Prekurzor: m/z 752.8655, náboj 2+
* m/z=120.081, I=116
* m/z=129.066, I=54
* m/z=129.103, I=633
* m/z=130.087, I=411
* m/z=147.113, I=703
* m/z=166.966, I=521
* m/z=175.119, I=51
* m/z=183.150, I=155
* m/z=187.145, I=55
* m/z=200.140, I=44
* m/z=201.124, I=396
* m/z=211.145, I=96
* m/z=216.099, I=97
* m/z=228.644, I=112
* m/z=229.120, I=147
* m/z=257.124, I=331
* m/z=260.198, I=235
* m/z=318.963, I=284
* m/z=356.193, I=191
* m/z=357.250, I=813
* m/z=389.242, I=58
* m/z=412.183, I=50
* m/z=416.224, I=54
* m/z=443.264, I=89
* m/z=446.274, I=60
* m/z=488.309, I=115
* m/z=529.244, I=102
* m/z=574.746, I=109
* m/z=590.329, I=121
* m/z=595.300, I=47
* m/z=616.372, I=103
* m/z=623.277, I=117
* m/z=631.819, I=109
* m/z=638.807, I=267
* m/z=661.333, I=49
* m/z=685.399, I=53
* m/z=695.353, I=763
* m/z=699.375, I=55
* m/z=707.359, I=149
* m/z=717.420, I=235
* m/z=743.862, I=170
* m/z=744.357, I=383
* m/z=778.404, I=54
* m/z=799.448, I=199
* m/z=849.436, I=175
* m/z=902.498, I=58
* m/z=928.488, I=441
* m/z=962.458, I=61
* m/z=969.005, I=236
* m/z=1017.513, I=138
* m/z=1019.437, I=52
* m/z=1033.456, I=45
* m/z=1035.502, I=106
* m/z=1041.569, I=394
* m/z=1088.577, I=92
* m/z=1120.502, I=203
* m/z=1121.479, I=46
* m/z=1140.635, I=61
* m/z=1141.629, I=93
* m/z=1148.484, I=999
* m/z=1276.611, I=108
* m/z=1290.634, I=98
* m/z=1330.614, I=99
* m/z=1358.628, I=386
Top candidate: DLSNIRC(cam)C(cam)EPLK [confident, 99%]
Formula: C61H105N19O21S2
Theoretical neutral mass: 1503.7174 Da
Precursor mass error: -0.6 ppm
Intensity explained: 56%
Measured neutral mass: 1503.716 Da
Order not shown by the fragments: N4-I5
Ion assignments:
* 129.103 = y1-18
* 130.087 = y1-17
* 147.113 = y1
* 183.150 = int. PL-28
* 201.124 = a2
* 211.145 = int. PL
* 229.120 = b2
* 260.198 = y2
* 357.250 = y3
* 412.183 = b4-18
* 574.746 = b9^2+
* 595.300 = y9^2+
* 623.277 = b10^2+
* 638.807 = y10^2+
* 695.353 = y11^2+
* 699.375 = b6
* 743.862 = precursor-18^2+
* 744.357 = precursor-17^2+
* 962.458 = y7
* 1019.437 = b8
* 1148.484 = b9
* 1276.611 = y10
* 1358.628 = b11

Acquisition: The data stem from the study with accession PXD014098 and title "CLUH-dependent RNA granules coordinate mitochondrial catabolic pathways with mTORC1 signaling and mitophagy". The sample was sourced from Mus musculus. Conditions of this sample: material: primary hepatocytes; genotype: liver-specific Cluh knockout. Protease: trypsin. Tandem mass spectra were obtained on Q Exactive by means of HCD fragmentation.